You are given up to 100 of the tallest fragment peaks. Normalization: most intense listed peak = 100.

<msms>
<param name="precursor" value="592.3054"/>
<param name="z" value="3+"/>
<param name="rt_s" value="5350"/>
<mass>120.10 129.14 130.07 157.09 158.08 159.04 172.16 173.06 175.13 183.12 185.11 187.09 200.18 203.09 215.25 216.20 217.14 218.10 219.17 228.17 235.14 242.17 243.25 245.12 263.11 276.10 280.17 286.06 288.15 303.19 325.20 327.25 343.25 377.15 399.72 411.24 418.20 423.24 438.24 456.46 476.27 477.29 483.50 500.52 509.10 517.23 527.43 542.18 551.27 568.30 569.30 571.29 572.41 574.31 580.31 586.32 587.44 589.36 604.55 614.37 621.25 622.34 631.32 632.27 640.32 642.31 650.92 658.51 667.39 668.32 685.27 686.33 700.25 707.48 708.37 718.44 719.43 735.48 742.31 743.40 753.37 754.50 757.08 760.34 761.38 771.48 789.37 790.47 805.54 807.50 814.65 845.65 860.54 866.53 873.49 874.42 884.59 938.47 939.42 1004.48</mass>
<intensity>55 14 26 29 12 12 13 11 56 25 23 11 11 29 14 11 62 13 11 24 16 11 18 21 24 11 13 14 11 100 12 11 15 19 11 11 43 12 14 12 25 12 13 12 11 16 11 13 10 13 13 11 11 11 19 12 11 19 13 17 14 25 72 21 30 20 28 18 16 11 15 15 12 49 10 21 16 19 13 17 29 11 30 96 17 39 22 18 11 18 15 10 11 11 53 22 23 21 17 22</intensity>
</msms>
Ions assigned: 175.13: y1, 303.19: y2, 418.20: y3, 517.23: y4, 631.32: y5, 760.34: y6, 873.49: y7, 1004.48: y8, 203.09: b2, 571.29: b6, 771.48: b8, 157.09: y1-H2O, 742.31: y6-H2O, 185.11: b2-H2O, 640.32: b7-H2O, 632.27: y5 iso1, 761.38: y6 iso1, 874.42: y7 iso1
Peptide: TTGTPISLMIENVDQR
Estimated probability: 0.99
Mods: none
Error: +0.7 ppm
Matched intensity: 33%
Bonds covered: 10 of 15
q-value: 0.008

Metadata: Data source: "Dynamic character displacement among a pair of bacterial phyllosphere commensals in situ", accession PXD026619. Species in the dataset: Rhizobium sp. Leaf68 and Sphingomonas sp. Leaf257. The digest was prepared with trypsin. Acquisition details: instrument Orbitrap Fusion, fragmentation HCD. Fragment tolerance: 0.5 m/z.